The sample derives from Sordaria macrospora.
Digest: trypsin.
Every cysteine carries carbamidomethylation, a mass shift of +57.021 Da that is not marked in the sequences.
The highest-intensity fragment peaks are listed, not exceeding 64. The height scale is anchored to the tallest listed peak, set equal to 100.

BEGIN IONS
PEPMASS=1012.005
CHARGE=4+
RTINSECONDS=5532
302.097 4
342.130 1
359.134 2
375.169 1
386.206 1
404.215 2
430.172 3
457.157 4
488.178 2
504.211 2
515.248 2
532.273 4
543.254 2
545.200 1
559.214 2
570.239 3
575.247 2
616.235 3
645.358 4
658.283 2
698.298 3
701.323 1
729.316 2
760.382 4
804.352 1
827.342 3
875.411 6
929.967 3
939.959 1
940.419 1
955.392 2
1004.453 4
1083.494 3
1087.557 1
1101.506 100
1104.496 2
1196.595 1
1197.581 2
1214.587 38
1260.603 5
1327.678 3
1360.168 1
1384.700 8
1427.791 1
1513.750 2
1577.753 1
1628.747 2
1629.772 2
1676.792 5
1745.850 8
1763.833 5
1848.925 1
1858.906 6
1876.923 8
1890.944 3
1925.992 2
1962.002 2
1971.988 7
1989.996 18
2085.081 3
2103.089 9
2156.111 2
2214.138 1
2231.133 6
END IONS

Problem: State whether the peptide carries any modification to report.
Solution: Yes, the peptide bears oxidation on M2.

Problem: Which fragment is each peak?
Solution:
m/z 302.097: int. DEG
m/z 342.130: int. PED
m/z 359.134: int. GWD
m/z 375.169: b3
m/z 386.206: y3-H2O
m/z 404.215: y3
m/z 430.172: int. AGWD
m/z 457.157: int. PEDD
m/z 488.178: int. GWDE
m/z 504.211: b4
m/z 515.248: y4-NH3
m/z 532.273: y4
m/z 570.239: int. PEDDI
m/z 575.247: b5
m/z 645.358: y5
m/z 658.283: b6-H2O
m/z 698.298: int. PEDDIQ
m/z 760.382: y6
m/z 804.352: b7
m/z 875.411: y7
m/z 929.967: b18-H2O 2+
m/z 1004.453: y8
m/z 1083.494: y9-H2O
m/z 1087.557: b21 2+
m/z 1101.506: y9
m/z 1104.496: b11
m/z 1196.595: y10-H2O
m/z 1197.581: y10-NH3
m/z 1214.587: y10
m/z 1260.603: b12
m/z 1327.678: y11
m/z 1384.700: y12
m/z 1513.750: y13
m/z 1577.753: b15
m/z 1628.747: y14
m/z 1676.792: b16
m/z 1745.850: b17-H2O
m/z 1763.833: b17
m/z 1848.925: a18
m/z 1858.906: b18-H2O
m/z 1876.923: b18
m/z 1890.944: y35-H2O 2+
m/z 1962.002: a19
m/z 1971.988: b19-H2O
m/z 1989.996: b19
m/z 2085.081: b20-H2O
m/z 2103.089: b20
m/z 2156.111: b21-H2O
m/z 2214.138: b22-NH3
m/z 2231.133: b22

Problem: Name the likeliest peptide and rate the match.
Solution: VM[Oxidation]QEATQSGGVRPYGVSLLIAGWDEGILPEDDIQEQK
Confidence: very strong
Other candidates: none close

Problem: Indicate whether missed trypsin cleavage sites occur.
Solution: The peptide contains none.

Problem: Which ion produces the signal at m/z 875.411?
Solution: The peak at m/z 875.411 belongs to y7, i.e. the last 7 residues (DDIQEQK), charge 1+.